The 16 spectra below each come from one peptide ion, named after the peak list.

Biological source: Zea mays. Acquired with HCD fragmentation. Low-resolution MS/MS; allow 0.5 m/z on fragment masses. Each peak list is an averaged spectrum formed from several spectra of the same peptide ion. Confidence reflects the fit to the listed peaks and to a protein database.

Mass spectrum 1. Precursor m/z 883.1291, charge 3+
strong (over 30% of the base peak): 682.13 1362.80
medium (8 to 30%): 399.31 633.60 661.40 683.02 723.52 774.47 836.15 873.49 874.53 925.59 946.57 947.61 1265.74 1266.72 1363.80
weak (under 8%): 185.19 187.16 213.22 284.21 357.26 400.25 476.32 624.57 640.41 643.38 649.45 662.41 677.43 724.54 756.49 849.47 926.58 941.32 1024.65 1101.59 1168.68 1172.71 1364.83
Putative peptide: PVSDFDIVIDALPPGSVSDVHQIAR
ID confidence: very strong
Mods: none
Interpreted peaks:
ion	m/z
b3	284.21
b4	399.31
y12(2+)	633.60
b6	661.40
b6 iso1	662.41
y13(2+)	682.13
y6	723.52
y6 iso1	724.54
b7-H2O	756.49
b7	774.47
b8	873.49
b8 iso1	874.53
y8	925.59
y8 iso1	926.58
y9	1024.65
b10	1101.59
y11	1168.68
b11	1172.71
y12	1265.74
y12 iso1	1266.72
y13	1362.80
y13 iso1	1363.80

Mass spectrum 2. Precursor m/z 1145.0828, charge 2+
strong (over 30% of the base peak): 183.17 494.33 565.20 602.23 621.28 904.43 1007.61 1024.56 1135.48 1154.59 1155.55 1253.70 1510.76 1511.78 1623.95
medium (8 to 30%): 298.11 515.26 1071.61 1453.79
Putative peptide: M[Oxidation]LQNYLGAEVFQNSLAAYIK
ID confidence: strong
Mods: oxidation on M1
Interpreted peaks:
ion	m/z
y4	494.33
y5	565.20
y9	1007.61
y19(2+)	1071.61
b10	1135.48
y10	1154.59
y10 iso1	1155.55
y11	1253.70
y13	1453.79
y14	1510.76
y14 iso1	1511.78
y15	1623.95

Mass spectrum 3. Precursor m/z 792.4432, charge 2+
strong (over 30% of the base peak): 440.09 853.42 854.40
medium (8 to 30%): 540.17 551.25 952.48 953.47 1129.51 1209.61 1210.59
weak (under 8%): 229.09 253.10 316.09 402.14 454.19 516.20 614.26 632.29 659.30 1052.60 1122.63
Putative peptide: NFISAVVPPNEIGVK
ID confidence: strong
Mods: none
Interpreted peaks:
ion	m/z
y2-NH3	229.09
b5-NH3	516.20
b6-H2O	614.26
b6	632.29
y6	659.30
y8	853.42
y8 iso1	854.40
y9	952.48
y9 iso1	953.47
y11	1122.63
y12	1209.61
y12 iso1	1210.59

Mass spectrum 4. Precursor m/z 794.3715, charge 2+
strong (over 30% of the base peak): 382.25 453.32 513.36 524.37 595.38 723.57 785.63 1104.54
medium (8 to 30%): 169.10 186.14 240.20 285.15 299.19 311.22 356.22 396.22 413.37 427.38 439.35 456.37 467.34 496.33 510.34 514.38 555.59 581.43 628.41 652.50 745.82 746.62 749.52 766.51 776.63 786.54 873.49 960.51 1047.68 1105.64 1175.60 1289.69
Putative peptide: QGLNAGSSSSAN[Deamidated]GPSPR
ID confidence: very strong
Mods: deamidation on N12
Interpreted peaks:
ion	m/z
b2-NH3	169.10
b2	186.14
b3	299.19
b4-NH3	396.22
b4	413.37
y4-NH3	439.35
y4	456.37
b5-NH3	467.34
y5-NH3	496.33
y5	513.36
y5 iso1	514.38
y11(2+) or b6-NH3	524.37
y6 or b7	628.41
prec-H2O(2+)	785.63
y9	873.49
y10 or b11	960.51
y11	1047.68
y12	1104.54
y12 iso1	1105.64
y13	1175.60
y14	1289.69

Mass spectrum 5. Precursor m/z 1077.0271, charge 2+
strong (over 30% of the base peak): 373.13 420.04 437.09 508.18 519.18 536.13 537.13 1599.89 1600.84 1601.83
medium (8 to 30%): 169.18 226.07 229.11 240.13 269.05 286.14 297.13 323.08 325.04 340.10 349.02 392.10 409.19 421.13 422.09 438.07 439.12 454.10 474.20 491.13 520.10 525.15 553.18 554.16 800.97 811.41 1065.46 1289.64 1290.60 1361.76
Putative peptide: NNGPAVPAAAGAN[Deamidated]SSASAVATPEK
ID confidence: strong
Mods: deamidation on N13
Interpreted peaks:
ion	m/z
b2	229.11
b3-NH3	269.05
b3	286.14
y3	373.13
b5-NH3	437.09
b5-NH3 iso1	438.07
b5	454.10
y4	474.20
a6	525.15
b6-NH3	536.13
b6	553.18
b6 iso1	554.16
y18(2+)	800.97
y14	1290.60
y15	1361.76
y18	1600.84
y18 iso1	1601.83

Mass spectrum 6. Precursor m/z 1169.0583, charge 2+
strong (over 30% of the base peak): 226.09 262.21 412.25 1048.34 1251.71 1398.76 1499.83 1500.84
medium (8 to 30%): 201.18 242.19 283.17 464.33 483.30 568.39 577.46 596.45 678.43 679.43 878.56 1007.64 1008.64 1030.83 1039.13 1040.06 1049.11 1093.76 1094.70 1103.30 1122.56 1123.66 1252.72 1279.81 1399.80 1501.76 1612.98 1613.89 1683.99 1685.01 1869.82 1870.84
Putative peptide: LQPQ[Deamidated]GEALTFEDESLTLSDSR
ID confidence: strong
Mods: deamidation on Q4
Interpreted peaks:
ion	m/z
b2	242.19
y2	262.21
y4	464.33
y5	577.46
y6	678.43
y6 iso1	679.43
y8	878.56
y9	1007.64
y9 iso1	1008.64
y19(2+)	1048.34
y10	1122.56
y10 iso1	1123.66
y11	1251.71
y11 iso1	1252.72
y12	1398.76
y12 iso1	1399.80
y13	1499.83
y13 iso1	1500.84
y14	1612.98
y14 iso1	1613.89
y15	1683.99
y15 iso1	1685.01

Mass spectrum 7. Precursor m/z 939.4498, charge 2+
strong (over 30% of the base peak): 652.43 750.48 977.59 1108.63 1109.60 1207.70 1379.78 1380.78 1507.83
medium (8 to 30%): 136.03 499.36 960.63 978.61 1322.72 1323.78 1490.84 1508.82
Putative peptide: NGGAAQGDVMQVVSQGFGR
ID confidence: strong
Mods: none
Interpreted peaks:
ion	m/z
b6	499.36
y7	750.48
y9-NH3	960.63
y9	977.59
y9 iso1	978.61
y10	1108.63
y10 iso1	1109.60
y11	1207.70
y12	1322.72
y12 iso1	1323.78
y13	1379.78
y13 iso1	1380.78
y14-NH3	1490.84
y14	1507.83
y14 iso1	1508.82

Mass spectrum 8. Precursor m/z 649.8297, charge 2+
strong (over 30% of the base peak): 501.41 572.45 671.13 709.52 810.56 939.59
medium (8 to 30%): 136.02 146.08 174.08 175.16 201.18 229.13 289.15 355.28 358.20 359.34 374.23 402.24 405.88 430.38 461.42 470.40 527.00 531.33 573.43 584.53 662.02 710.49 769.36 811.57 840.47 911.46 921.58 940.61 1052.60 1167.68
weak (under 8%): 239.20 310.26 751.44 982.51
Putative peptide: MDIETHAAALAR
ID confidence: very strong
Mods: none
Interpreted peaks:
ion	m/z
y1	175.16
b2-H2O	229.13
y7(2+) or b6-H2O(2+)	355.28
y3	359.34
y8(2+)	405.88
y4	430.38
y9-H2O(2+) or a4	461.42
y9(2+)	470.40
y5	501.41
y10(2+)	527.00
y6	572.45
y6 iso1	573.43
y11(2+)	584.53
y7	709.52
y7 iso1	710.49
y8	810.56
y8 iso1	811.57
y9-H2O	921.58
y9	939.59
y9 iso1	940.61
y10	1052.60
y11	1167.68

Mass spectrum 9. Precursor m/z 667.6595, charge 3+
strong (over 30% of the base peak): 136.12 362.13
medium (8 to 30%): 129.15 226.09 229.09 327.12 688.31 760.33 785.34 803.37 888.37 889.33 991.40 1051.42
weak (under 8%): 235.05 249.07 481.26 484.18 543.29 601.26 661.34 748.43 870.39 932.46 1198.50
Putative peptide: LFTADIAAFYEAYYTNK
ID confidence: strong
Mods: none
Interpreted peaks:
ion	m/z
y1-H2O	129.15
imm Y	136.12
y3 or b3	362.13
b6	661.34
y5	688.31
b8-H2O or y13(2+)	785.34
b8	803.37
y7-H2O	870.39
y7	888.37
y7 iso1	889.33
b9-H2O	932.46
y8	1051.42
y9	1198.50

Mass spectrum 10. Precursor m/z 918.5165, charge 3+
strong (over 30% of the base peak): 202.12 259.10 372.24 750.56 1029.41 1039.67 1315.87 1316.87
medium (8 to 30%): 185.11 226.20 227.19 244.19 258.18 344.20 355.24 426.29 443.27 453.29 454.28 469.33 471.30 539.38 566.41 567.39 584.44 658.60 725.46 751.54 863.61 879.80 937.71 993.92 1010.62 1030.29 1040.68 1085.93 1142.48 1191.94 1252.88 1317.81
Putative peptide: NSGLVLLALDNSQIPAHFIPALGPAPK
ID confidence: very strong
Mods: none
Interpreted peaks:
ion	m/z
b2-NH3	185.11
b2	202.12
y2-H2O	226.20
y2	244.19
b3	259.10
a4	344.20
b4-NH3	355.24
b4	372.24
a5	443.27
b5-H2O	453.29
y5	469.33
b5	471.30
b6-H2O	566.41
b6-NH3	567.39
b6	584.44
y13(2+)	658.60
y8	750.56
y8 iso1	751.54
y9	863.61
y17(2+)	879.80
y19(2+) or b19-H2O(2+)	993.92
y10	1010.62
y20(2+)	1029.41
y21(2+)	1085.93
y22(2+)	1142.48
y23(2+)	1191.94
y13	1315.87
y13 iso1	1316.87

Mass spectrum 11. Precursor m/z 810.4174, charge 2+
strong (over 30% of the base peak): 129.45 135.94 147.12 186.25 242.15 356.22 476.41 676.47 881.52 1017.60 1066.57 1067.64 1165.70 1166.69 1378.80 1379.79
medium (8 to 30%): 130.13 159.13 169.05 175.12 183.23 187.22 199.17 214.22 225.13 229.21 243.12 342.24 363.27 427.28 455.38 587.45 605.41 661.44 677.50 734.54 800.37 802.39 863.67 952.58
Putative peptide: LQNVVNAFEELSEK
ID confidence: very strong
Mods: none
Interpreted peaks:
ion	m/z
y1-NH3	130.13
y1	147.12
a2	214.22
b2-NH3	225.13
b2	242.15
b3	356.22
y3	363.27
a4	427.28
b4	455.38
y4	476.41
y5-H2O	587.45
y5	605.41
y6	734.54
y7	881.52
y8	952.58
y9	1066.57
y9 iso1	1067.64
y10	1165.70
y10 iso1	1166.69
y12	1378.80
y12 iso1	1379.79

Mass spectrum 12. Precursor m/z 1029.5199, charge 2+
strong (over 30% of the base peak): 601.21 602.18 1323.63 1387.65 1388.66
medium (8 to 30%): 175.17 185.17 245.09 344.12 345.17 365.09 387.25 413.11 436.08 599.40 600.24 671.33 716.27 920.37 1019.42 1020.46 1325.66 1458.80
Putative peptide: NAPVFAAPATVVGM[Oxidation]DPTVER
ID confidence: strong
Mods: oxidation on M14
Interpreted peaks:
ion	m/z
y1	175.17
b4-NH3	365.09
b6	600.24
y5	601.21
y5 iso1	602.18
b7	671.33
y6	716.27
y8	920.37
y9	1019.42
prec-H2O(2+)	1020.46
b14-NH3	1325.66
y13	1387.65
y13 iso1	1388.66
y14	1458.80

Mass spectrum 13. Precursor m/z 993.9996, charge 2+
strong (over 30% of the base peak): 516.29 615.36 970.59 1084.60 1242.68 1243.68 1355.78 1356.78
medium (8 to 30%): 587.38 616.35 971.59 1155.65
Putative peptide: QFEQVLSANPEVDHFVK
ID confidence: strong
Mods: none
Interpreted peaks:
ion	m/z
b4-NH3	516.29
b5-NH3	615.36
b5-NH3 iso1	616.35
y8	970.59
y8 iso1	971.59
y9	1084.60
y10	1155.65
y11	1242.68
y12	1355.78
y12 iso1	1356.78

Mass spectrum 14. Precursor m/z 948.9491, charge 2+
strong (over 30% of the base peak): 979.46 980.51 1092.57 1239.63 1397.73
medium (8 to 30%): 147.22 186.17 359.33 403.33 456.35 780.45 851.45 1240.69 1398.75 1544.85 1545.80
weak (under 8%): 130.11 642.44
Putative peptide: LAPAFSAFLGAAC[Carbamidomethyl]ADGSDR
ID confidence: strong
Mods: carbamidomethylation on C13
Interpreted peaks:
ion	m/z
y3-H2O	359.33
y7	780.45
y8	851.45
y10	979.46
y10 iso1	980.51
y11	1092.57
y12	1239.63
y12 iso1	1240.69
y14	1397.73
y14 iso1	1398.75
y15	1544.85
y15 iso1	1545.80

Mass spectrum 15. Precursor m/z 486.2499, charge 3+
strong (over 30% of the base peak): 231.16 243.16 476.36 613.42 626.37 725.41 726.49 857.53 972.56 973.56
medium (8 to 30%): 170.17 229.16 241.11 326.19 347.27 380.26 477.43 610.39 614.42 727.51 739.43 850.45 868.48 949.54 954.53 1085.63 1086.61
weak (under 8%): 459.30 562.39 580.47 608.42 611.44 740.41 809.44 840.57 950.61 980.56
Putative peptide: LEEIDMLHEVTK
ID confidence: very strong
Mods: none
Interpreted peaks:
ion	m/z
y2-NH3	231.16
b2	243.16
y3	347.27
y4-NH3	459.30
y4	476.36
y4 iso1	477.43
y5	613.42
y5 iso1	614.42
y6	726.49
y6 iso1	727.51
y7-NH3	840.57
y7	857.53
y8-H2O	954.53
y8	972.56
y8 iso1	973.56
y9	1085.63
y9 iso1	1086.61

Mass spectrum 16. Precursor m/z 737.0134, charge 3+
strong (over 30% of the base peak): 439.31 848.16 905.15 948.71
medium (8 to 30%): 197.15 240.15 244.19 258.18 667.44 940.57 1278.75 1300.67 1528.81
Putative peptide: LEASNDADDNERLVEVYEK
ID confidence: strong
Mods: none
Interpreted peaks:
ion	m/z
y2-H2O or b5(2+)	258.18
y3	439.31
y5	667.44
y14(2+)	848.16
y15(2+)	905.15
y16(2+)	948.71
y10	1278.75